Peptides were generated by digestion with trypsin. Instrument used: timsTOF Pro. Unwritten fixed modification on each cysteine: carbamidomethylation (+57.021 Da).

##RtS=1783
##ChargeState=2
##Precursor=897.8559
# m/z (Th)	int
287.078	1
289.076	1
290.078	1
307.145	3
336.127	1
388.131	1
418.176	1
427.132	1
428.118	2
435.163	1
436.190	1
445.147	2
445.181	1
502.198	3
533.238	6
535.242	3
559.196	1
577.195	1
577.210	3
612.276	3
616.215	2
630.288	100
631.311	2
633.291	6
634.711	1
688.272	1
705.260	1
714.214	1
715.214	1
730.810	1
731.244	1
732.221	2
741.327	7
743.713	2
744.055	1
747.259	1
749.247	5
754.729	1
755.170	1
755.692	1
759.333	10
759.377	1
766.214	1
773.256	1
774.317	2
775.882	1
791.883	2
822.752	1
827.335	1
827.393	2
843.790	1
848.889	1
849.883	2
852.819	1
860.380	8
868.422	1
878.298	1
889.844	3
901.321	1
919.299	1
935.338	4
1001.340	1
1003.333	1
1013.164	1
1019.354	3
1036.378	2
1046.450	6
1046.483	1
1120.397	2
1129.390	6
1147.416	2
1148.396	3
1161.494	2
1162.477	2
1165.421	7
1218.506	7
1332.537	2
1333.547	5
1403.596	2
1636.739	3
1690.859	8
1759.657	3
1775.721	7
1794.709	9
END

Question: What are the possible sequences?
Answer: GSCSANGDWTEPPECK (99%)

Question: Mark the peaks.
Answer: 287.078 is b3-18 | 290.078 is int. EC | 307.145 is y2 | 418.176 is y3-18 | 436.190 is y3 | 445.147 is b5-18 | 533.238 is y4 | 559.196 is b6-18 | 577.210 is b6 | 612.276 is y5-18 | 616.215 is b7-18 | 630.288 is y5 | 731.244 is b8-18 | 732.221 is b8-17 | 741.327 is y6-18 | 749.247 is b8 | 759.333 is y6 | 860.380 is y7 | 935.338 is b9 | 1019.354 is b10-17 | 1036.378 is b10 | 1046.450 is y8 | 1147.416 is b11-18 | 1148.396 is b11-17 | 1161.494 is y9 | 1165.421 is b11 | 1218.506 is y10 | 1332.537 is y11 | 1403.596 is y12 | 1794.709 is precursor

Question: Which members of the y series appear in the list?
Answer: y2, y3, y4, y5, y6, y7, y8, y9, y10, y11 and y12.

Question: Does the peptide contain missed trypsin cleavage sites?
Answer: It has none.

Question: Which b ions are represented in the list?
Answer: b6, b8, b9, b10 and b11.

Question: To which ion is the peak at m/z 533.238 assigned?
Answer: mz=533.238; ion=y4; description=the last 4 residues (PECK), charge 1+